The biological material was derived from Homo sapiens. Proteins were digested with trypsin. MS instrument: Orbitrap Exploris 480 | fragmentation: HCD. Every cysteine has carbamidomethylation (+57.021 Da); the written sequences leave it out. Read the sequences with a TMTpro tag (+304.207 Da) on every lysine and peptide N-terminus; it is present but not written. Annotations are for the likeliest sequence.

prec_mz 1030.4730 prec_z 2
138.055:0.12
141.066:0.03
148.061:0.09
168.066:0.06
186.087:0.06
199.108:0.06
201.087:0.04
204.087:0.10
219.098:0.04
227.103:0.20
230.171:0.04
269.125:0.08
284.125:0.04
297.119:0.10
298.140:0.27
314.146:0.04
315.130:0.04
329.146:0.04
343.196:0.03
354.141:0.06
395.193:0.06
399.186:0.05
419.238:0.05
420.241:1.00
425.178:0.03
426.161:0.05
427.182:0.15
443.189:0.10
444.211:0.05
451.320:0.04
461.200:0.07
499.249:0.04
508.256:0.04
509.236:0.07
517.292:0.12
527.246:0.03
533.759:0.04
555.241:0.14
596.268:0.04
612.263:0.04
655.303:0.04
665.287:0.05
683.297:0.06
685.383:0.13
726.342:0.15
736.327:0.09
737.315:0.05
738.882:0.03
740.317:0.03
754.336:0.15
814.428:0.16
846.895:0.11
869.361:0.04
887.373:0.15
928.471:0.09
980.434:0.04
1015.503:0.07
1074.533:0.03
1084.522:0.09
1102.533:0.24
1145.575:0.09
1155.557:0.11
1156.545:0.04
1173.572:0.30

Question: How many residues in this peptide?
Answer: It has 18 residues.

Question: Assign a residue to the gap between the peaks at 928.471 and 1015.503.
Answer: Gap of 87.032 observed, consistent with residue mass 87.032 for serine (S).

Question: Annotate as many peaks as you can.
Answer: 148.061 [y(1)+] | 186.087 [QG internal] | 199.108 [PE-CO internal] | 201.087 [y(2)-H2O+] | 219.098 [y(2)+] | 227.103 [PE internal] | 298.140 [PAE internal] | 314.146 [QGGA internal] | 315.130 [y(4)-H2O+] | 329.146 [AEQ internal] | 395.193 [PPAE internal] | 420.241 [b(1)+] | 427.182 [PEAE internal] | 443.189 [y(5)-H2O+] | 461.200 [y(5)+] | 509.236 [PPAEN internal] | 517.292 [b(2)+] | 555.241 [PEAEQ internal] | 596.268 [PPAENS internal] | 612.263 [PEAEQG internal] | 685.383 [b(4)+] | 814.428 [b(5)+] | 869.361 [y(9)-H2O+] | 887.373 [y(9)+] | 928.471 [b(6)+] | 1015.503 [b(7)+] | 1074.533 [a(8)+] | 1084.522 [b(8)-H2O+] | 1102.533 [b(8)+] | 1145.575 [a(9)+] | 1155.557 [b(9)-H2O+] | 1156.545 [b(9)-NH3+] | 1173.572 [b(9)+]

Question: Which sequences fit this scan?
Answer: DPPAENSSAPEAEQGGAE
Confidence in the match: 99%